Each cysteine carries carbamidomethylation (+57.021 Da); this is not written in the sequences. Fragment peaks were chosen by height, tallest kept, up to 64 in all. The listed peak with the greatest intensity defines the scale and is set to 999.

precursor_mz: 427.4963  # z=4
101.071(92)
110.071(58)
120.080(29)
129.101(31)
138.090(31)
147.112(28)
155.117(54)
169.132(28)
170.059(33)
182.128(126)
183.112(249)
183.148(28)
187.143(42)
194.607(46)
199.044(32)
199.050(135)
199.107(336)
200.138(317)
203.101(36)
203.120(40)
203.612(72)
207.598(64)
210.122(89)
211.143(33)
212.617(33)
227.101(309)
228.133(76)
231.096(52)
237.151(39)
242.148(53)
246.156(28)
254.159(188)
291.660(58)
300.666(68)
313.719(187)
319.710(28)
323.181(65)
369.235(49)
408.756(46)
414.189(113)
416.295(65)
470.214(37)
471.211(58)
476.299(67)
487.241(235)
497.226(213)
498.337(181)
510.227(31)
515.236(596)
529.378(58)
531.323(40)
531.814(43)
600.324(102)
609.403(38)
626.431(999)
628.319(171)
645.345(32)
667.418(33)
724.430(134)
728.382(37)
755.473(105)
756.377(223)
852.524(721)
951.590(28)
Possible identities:
* RPCTIQVPEPILRK (prob. 99%)
Elemental formula: C75H131N23O20S
Calculated mass: 1705.9661 Da
Precursor mass error: -5.9 ppm
Intensity explained: 74%
Bond coverage: 11 of 13
Protein: ATP-dependent RNA helicase DHX30 (DHX30, Q7L2E3)
Species: Homo sapiens
Matched peaks:
- Q immonium, 101.071
- y1-H2O, 129.101
- y1, 147.112
- internal PI-CO, 183.148
- internal PE-CO, 199.107
- y3-NH3++, 200.138
- b3++, 207.598
- internal PI, 211.143
- internal PE, 227.101
- internal QV, 228.133
- internal IQ, 242.148
- b2, 254.159
- y5++, 313.719
- y6-H2O++, 369.235
- b3, 414.189
- y3, 416.295
- y8++, 476.299
- a4, 487.241
- b4-H2O, 497.226
- b4, 515.236
- y4, 529.378
- y9-H2O++, 531.323
- y9-NH3++, 531.814
- a5, 600.324
- y5-NH3, 609.403
- y5, 626.431
- b5, 628.319
- a6, 728.382
- y6, 755.473
- b6, 756.377
- y7, 852.524
- y8, 951.590

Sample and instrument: The sample was obtained from Homo sapiens. Sample details: strain: HEK293; material: cells; method: SILAC labelling; fraction: 07. Proteins were subjected to digestion with trypsin. Acquired with HCD fragmentation.